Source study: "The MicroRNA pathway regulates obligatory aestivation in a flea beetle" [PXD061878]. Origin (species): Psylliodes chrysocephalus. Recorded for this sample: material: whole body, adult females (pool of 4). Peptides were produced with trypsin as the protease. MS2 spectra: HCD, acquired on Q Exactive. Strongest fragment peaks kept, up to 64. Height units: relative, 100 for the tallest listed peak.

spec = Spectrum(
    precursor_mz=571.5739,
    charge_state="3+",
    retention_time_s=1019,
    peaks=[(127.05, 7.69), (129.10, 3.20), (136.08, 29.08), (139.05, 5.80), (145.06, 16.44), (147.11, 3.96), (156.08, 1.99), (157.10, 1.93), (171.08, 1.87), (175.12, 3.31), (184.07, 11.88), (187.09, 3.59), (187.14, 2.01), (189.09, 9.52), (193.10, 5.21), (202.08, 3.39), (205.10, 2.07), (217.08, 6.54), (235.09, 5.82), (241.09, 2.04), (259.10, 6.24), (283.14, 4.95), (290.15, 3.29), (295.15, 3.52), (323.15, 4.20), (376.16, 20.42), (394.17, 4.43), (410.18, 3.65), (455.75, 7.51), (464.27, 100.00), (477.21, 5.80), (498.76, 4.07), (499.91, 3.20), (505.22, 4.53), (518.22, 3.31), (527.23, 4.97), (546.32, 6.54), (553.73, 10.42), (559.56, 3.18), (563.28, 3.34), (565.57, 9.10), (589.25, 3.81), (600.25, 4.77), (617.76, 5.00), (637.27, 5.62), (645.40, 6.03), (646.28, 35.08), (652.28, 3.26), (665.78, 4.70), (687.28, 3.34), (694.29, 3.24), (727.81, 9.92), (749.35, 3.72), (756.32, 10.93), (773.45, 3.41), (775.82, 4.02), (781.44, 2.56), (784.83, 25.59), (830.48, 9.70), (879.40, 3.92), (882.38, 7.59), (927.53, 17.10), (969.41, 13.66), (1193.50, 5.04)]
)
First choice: GSGGYGGAHSGGYQTHGY
Estimated probability: 0.99
Modified residues: none; Molecular formula: C73H97N23O26; Matched intensity: 46%; Backbone bonds with an ion: 10 of 17; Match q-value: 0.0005; Source protein: Uncharacterized protein (PSYICH_LOCUS12751, A0A9P0D3B8); Protein positions: 241-258; Organism: Psylliodes chrysocephalus; Order not fixed by the main ion series: G1-S2, G7-A8, G11-Q14, H16-Y18
Fragment ions: b2-H2O 127.05 | immonium Y 136.08 | b2 145.06 | b3-H2O 184.07 | b3 202.08 | b4-H2O 241.09 | b4 259.10 | GGAH internal 323.15 | y3 376.16 | y4 477.21 | y10²⁺ 553.73 | p-H2O³⁺ 565.57 | y12²⁺ 617.76 | y13-H2O²⁺ 637.27 | y13²⁺ 646.28 | y14²⁺ 727.81 | y15²⁺ 756.32 | y16-H2O²⁺ 775.82 | y16²⁺ 784.83 | y8 882.38 | y9 969.41
Further peaks fit a co-eluting peptide: SEPGQVTQAVK/2 at m/z 572.30, with y1 147.11 | b2 217.08 | y5 546.32 | y6 645.40 | y7 773.45 | y8 830.48 | y9 927.53